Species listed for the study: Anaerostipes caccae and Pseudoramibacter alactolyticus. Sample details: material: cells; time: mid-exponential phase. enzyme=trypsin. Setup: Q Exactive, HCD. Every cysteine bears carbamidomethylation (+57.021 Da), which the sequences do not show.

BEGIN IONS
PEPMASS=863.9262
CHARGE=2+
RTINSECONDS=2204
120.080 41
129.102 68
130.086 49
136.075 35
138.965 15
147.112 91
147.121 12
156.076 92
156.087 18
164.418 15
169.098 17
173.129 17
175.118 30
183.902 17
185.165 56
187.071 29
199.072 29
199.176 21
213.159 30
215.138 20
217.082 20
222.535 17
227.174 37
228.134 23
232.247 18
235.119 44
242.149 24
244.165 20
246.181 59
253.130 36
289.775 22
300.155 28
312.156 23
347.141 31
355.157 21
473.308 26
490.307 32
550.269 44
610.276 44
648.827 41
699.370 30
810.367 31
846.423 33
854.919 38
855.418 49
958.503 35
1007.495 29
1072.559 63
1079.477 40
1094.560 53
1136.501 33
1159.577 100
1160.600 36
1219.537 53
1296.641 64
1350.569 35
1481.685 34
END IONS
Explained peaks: 147.11 (y1) | 246.18 (y2) | 490.31 (y4) | 958.50 (y8) | 1072.56 (y9) | 1159.58 (y10) | 1296.64 (y11) | 648.83 (y11 2+) | 217.08 (b2) | 1079.48 (b9) | 1136.50 (b10) | 1481.69 (b13) | 129.10 (y1-H2O) | 130.09 (y1-NH3) | 199.07 (b2-H2O) | 312.16 (b3-H2O) | 550.27 (b5-H2O) | 1219.54 (b11-H2O) | 610.28 (b11-H2O 2+) | 1350.57 (b12-H2O) | 854.92 (precursor-H2O 2+) | 855.42 (precursor-NH3 2+) | 185.17 (LV-CO internal) | 213.16 (LV internal) | 215.14 (LT internal) | 120.08 (immonium F) | 136.08 (immonium Y)
ID: ESLTHSNYFGTMLVK (prob. 0.99)
Modified residues: none
Formula: C77H119N19O24S
Calculated monoisotopic mass: 1725.8396 Da
Precursor mass error: -1.0 ppm
Cleavages seen: 10 of 14
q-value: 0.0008
From protein: Phosphate acetyltransferase (pta, E6MEX0)
Protein's organism: Pseudoramibacter alactolyticus
Observed mass: 1725.838 Da
Stretches of unproven order: E1-S2, L3-T4, Y8-F9, M12-L13